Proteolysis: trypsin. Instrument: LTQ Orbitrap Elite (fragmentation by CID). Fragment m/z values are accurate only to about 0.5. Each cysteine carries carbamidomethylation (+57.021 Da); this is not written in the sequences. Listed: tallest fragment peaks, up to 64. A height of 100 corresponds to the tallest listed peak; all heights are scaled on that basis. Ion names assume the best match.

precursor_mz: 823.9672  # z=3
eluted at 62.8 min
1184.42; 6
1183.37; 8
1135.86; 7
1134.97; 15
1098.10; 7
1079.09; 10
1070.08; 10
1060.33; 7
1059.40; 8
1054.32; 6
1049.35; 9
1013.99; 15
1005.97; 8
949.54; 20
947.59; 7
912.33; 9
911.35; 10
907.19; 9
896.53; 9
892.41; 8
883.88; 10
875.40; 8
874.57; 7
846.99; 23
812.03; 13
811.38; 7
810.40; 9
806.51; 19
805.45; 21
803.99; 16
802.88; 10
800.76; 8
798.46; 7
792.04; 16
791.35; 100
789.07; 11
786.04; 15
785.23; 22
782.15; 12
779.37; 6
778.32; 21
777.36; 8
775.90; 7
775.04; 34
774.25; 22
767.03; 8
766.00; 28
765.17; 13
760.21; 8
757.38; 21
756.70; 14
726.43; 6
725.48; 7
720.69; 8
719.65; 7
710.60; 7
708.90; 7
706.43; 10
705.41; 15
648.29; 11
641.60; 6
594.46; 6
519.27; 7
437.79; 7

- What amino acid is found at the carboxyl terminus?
  K = lysine.

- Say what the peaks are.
  519.27 (y4) | 648.29 (y5 +E) | 777.36 (y6 +E) | 892.41 (y7 +D) | 1059.40 (y8 +S[+79.9663]) | 708.90 (y11++ +EVE) | 782.15 (y12++ +M[+15.9949]) | 846.99 (y13++ +E) | 896.53 (y14++ +V) | 778.32 (b7) | 907.19 (b8 +E) | 1054.32 (b9 +M[+15.9949]) | 1183.37 (b10 +E) | 1098.10 (b18++) | 875.40 (y7-NH3) | 791.35 (prec-H3PO4+++) | 779.37 (b7 isotope) | 1184.42 (b10 isotope)

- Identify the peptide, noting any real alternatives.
  FGESEEVEM[+15.9949]EVES[+79.9663]DEEDQEK
Conf.: 90%

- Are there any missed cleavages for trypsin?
  No missed cleavages.

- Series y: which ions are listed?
  y4, y5, y6, y7, y8, y11, y12, y13 and y14.